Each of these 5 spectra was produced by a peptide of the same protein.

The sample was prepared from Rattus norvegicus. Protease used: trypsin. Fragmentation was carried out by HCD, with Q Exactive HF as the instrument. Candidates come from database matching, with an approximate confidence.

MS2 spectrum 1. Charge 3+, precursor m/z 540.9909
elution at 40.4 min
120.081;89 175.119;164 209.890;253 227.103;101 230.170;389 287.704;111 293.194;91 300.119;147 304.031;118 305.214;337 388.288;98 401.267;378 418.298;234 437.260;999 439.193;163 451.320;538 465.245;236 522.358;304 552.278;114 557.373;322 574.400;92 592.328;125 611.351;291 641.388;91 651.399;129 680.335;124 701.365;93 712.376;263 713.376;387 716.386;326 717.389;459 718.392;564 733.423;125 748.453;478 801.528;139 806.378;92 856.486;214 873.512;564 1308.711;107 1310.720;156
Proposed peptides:
#1 [TMTpro]-LRPSDPEAK[TMTpro] 0.99
Assigned peaks: 451.320 -> y1+, 522.358 -> y2+, 651.399 -> y3+, 748.453 -> y4+, 418.298 -> b1+, 574.400 -> b2+, 287.704 -> b2++, 873.512 -> b5+, 437.260 -> b5++, 557.373 -> b2-NH3+, 856.486 -> b5-NH3+, 300.119 -> internal-PSD, 305.214 -> intact tag

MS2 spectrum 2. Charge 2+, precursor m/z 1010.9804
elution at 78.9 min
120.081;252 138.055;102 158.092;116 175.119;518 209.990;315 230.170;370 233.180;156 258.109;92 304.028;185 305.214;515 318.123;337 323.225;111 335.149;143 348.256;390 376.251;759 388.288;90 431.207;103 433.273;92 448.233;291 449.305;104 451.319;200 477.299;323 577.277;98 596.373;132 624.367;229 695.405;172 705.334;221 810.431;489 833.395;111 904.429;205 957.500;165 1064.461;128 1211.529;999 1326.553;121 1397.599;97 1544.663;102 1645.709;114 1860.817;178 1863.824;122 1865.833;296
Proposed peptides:
#1 [TMTpro]-ATFADFC[Carbamidomethyl]AQGAEIC[Carbamidomethyl]R 0.99
Assigned peaks: 175.119 -> y1+, 335.149 -> y2+, 448.233 -> y3+, 577.277 -> y4+, 705.334 -> y6+, 833.395 -> y7+, 904.429 -> y8+, 1064.461 -> y9+, 1211.529 -> y10+, 1326.553 -> y11+, 1397.599 -> y12+, 1544.663 -> y13+, 1645.709 -> y14+, 376.251 -> b1+, 477.299 -> b2+, 624.367 -> b3+, 695.405 -> b4+, 810.431 -> b5+, 957.500 -> b6+, 158.092 -> y1-NH3+, 318.123 -> y2-NH3+, 431.207 -> y3-NH3+, 348.256 -> a1+, 449.305 -> a2+, 596.373 -> a3+, 258.109 -> internal-GAE, 120.081 -> F immonium, 305.214 -> intact tag

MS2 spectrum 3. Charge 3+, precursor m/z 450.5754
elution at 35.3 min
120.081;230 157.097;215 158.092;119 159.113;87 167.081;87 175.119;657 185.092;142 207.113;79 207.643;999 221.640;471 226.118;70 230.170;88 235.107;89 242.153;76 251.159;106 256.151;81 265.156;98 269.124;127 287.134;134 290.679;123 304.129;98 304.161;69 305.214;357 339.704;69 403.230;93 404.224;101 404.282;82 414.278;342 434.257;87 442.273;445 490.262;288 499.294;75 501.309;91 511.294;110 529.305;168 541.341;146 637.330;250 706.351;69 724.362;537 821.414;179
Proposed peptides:
#1 [TMTpro]-HSPSFSVER 0.99
Assigned peaks: 175.119 -> y1+, 304.161 -> y2+, 403.230 -> y3+, 490.262 -> y4+, 637.330 -> y5+, 724.362 -> y6+, 821.414 -> y7+, 442.273 -> b1+, 221.640 -> b1++, 529.305 -> b2+, 265.156 -> b2++, 158.092 -> y1-NH3+, 287.134 -> y2-NH3+, 706.351 -> y6-H2O+, 511.294 -> b2-H2O+, 256.151 -> b2-H2O++, 414.278 -> a1+, 501.309 -> a2+, 157.097 -> internal-SP-CO, 167.081 -> internal-SP-H2O, 185.092 -> internal-SP, 207.113 -> internal-SF-CO, 235.107 -> internal-SF, 120.081 -> F immonium, 305.214 -> intact tag

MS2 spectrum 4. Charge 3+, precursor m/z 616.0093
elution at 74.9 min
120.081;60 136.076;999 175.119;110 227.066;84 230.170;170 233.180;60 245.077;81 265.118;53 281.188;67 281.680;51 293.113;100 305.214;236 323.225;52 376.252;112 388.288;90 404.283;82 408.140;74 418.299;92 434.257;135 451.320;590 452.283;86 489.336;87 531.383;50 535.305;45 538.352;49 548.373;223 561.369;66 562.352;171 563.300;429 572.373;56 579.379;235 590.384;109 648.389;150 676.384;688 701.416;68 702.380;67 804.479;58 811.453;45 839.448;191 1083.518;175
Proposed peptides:
#1 [TMTpro]-EELYEDAIQK[TMTpro] 0.99
Assigned peaks: 451.320 -> y1+, 579.379 -> y2+, 434.257 -> b1+, 563.300 -> b2+, 676.384 -> b3+, 839.448 -> b4+, 1083.518 -> b6+, 561.369 -> y2-H2O+, 562.352 -> y2-NH3+, 281.680 -> y2-NH3++, 535.305 -> a2+, 648.389 -> a3+, 811.453 -> a4+, 227.066 -> internal-ED-H2O, 245.077 -> internal-ED, 265.118 -> internal-YE-CO, 293.113 -> internal-YE, 408.140 -> internal-YED, 136.076 -> Y immonium, 305.214 -> intact tag

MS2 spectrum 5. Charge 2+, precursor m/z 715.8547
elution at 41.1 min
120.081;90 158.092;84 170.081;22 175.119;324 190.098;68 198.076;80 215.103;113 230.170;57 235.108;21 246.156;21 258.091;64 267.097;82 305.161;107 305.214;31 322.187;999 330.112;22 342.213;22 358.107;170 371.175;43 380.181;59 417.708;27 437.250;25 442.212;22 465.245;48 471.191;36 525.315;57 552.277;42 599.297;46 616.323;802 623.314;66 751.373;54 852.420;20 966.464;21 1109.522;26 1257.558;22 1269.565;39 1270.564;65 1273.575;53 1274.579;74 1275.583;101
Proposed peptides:
#1 [TMTpro]-C[Carbamidomethyl]SAQTAADFR 0.99
Assigned peaks: 175.119 -> y1+, 322.187 -> y2+, 966.464 -> y9+, 465.245 -> b1+, 552.277 -> b2+, 623.314 -> b3+, 751.373 -> b4+, 852.420 -> b5+, 1109.522 -> b8+, 158.092 -> y1-NH3+, 305.161 -> y2-NH3+, 437.250 -> a1+, 120.081 -> F immonium, 305.214 -> intact tag

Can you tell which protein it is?
Peroxisomal acyl-coenzyme A oxidase 2 (Acox2, P97562).

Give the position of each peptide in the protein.
HSPSFSVER (27-35), EELYEDAIQK (74-83), LRPSDPEAK (328-336), ATFADFCAQGAEICR (395-409), CSAQTAADFR (485-494).

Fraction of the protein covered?
Coverage = 53/681 residues = 8%.